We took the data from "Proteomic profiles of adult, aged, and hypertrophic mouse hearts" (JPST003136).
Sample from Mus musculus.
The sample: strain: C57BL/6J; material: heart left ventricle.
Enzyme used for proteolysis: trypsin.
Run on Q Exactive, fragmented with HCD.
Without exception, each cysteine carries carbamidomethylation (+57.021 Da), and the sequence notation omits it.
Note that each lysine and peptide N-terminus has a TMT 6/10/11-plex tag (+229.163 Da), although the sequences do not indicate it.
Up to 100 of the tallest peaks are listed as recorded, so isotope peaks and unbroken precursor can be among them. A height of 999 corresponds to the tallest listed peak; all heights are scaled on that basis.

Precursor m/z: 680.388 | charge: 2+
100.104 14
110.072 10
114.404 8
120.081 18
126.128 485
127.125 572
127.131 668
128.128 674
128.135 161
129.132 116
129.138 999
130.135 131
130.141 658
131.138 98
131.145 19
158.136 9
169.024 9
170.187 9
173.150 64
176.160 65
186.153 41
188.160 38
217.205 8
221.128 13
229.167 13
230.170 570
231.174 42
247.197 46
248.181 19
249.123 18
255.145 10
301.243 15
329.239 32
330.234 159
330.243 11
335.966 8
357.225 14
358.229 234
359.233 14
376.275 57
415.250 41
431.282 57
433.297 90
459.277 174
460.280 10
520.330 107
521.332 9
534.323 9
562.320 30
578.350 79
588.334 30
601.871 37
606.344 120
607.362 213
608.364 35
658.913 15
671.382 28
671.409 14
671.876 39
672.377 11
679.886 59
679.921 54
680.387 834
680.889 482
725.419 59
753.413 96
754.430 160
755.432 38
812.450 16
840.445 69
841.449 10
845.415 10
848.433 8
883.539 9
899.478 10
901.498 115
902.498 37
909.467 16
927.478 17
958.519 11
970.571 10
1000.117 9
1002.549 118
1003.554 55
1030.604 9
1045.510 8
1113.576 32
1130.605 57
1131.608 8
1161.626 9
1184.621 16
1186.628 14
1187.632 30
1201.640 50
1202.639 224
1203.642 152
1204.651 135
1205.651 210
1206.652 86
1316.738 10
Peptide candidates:
  QTFFSSGK (confident)
PTMs: only the fixed ones
Theoretical neutral mass: 1358.7600 Da
Intensity explained: 83%
Bonds covered: 7 of 7
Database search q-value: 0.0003
Protein's organism: Mus musculus
Measured neutral mass: 1358.761 Da
Ions assigned:
- 120.081: imm. F
- 126.128: tag reporter
- 127.125: tag reporter
- 127.131: tag reporter
- 128.128: tag reporter
- 128.135: tag reporter
- 129.132: tag reporter
- 129.138: tag reporter
- 130.135: tag reporter
- 130.141: tag reporter
- 131.138: tag reporter
- 131.145: tag reporter
- 221.128: int TF-CO
- 230.170: whole tag
- 231.174: whole tag M+1
- 249.123: int TF
- 330.234: a1
- 358.229: b1
- 359.233: b1 M+1
- 376.275: y1
- 431.282: a2
- 433.297: y2
- 459.277: b2
- 460.280: b2 M+1
- 520.330: y3
- 521.332: y3 M+1
- 578.350: a3
- 588.334: b3-H2O
- 606.344: b3
- 607.362: y4
- 608.364: y4 M+1
- 671.382: p-H2O²⁺
- 671.876: p-NH3²⁺
- 672.377: p-NH3²⁺ M+1
- 680.387: p²⁺
- 680.889: p²⁺ M+1
- 725.419: a4
- 753.413: b4
- 754.430: y5
- 755.432: y5 M+1
- 812.450: a5
- 840.445: b5
- 841.449: b5 M+1
- 899.478: a6
- 901.498: y6
- 902.498: y6 M+1
- 909.467: b6-H2O
- 927.478: b6
- 1002.549: y7
- 1003.554: y7 M+1